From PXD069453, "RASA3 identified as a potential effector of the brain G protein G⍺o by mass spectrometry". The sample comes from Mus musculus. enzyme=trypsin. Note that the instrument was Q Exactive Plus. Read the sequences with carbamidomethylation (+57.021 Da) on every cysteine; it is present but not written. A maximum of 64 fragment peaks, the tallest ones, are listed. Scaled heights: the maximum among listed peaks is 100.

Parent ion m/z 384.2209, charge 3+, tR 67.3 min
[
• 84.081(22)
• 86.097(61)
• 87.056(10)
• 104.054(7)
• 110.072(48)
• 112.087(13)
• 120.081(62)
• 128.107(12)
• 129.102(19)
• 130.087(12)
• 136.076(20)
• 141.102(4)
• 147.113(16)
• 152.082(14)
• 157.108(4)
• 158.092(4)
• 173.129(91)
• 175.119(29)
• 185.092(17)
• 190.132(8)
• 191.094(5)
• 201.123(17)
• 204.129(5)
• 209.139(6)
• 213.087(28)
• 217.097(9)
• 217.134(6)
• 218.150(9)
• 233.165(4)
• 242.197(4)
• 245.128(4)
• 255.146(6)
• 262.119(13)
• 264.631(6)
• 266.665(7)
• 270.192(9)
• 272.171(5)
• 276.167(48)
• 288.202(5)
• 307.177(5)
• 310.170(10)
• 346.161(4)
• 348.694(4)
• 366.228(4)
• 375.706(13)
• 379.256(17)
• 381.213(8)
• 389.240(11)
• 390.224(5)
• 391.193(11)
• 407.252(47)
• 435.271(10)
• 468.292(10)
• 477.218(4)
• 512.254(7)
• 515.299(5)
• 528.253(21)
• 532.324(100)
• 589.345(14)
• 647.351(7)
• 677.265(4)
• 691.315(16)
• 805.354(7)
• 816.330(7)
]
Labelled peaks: y1 +R at 175.119; y2 +L at 288.202; y3 +F at 435.271; y4 +P at 532.324; y4++ at 266.665; y5 +D at 647.351; b2 +RL at 270.192; b3 +H at 407.252; b3++ at 204.129; b5++ +PD at 310.170; y1-H2O at 157.108; y1-NH3 at 158.092; y4-NH3 at 515.299; b3-H2O at 389.240; b3-NH3 at 390.224; a2 at 242.197; a3 at 379.256; internal PD-CO at 185.092; internal PD at 213.087; internal PF-CO at 217.134; internal PF at 245.128; imm(L/I) at 86.097; imm(H) at 110.072; imm(R-NH3) at 112.087; imm(F) at 120.081
Rank 1: RLHPDPFLR
Estimated probability: 0.99
Calculated mass: 1149.6407 Da
Share of listed intensity explained: 51%
Bond coverage: 7 of 8
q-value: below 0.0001
Source protein: DmX-like protein 2 (Dmxl2, Q8BPN8)
Protein's organism: Mus musculus
Precursor neutral mass: 1149.641 Da